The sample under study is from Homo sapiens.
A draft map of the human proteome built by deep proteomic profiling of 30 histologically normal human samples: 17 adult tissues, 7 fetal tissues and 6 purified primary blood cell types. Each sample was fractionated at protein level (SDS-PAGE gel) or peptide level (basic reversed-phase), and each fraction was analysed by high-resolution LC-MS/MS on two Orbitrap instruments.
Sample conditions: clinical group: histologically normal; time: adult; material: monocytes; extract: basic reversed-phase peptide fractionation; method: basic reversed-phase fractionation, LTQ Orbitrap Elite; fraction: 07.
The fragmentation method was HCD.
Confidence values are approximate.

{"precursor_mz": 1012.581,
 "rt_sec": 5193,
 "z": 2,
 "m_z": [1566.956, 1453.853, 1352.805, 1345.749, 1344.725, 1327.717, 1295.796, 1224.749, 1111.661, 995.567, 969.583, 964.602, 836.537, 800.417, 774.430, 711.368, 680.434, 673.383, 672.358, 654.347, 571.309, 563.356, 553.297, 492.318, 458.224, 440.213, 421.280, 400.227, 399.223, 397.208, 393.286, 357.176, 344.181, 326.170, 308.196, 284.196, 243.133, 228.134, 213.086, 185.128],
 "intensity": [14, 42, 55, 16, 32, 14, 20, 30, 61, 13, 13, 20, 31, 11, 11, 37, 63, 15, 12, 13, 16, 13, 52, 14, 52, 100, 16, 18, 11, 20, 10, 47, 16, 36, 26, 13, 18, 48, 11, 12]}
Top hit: (+43.01)-ALETLTGALFQRPPLIAAV (confident)
Calculated monoisotopic mass: 2023.1466 Da | Bonds covered: 11 of 18 | Protein: H/ACA ribonucleoprotein complex subunit DKC1 (DKC1, O60832) | Protein positions: 172-190 | Taxon: Homo sapiens | Order not fixed by the main ion series: A1-L2, P13-V19
Fragment assignments: b(4)-H2O at 440.213, y(7) at 680.434, y(10) at 1111.661, y(13) at 1352.805, b(4) at 458.224, b(5)-H2O at 553.297, b(2) at 228.134, b(3) at 357.176, y(14) at 1453.853, b(7)-H2O at 711.368, int(LET-H2O) at 326.170, b(12) at 1344.725, y(8) at 836.537, y(11) at 1224.749, int(PPL) at 308.196, y(12) at 1295.796, y(9) at 964.602, int(LE) at 243.133, b(5) at 571.309, int(LET) at 344.181, int(PPLI) at 421.280, int(PPLIA) at 492.318, int(PPLIAA) at 563.356, b(6)-H2O at 654.347, b(6) at 672.358, int(AL) at 185.128, b(8) at 800.417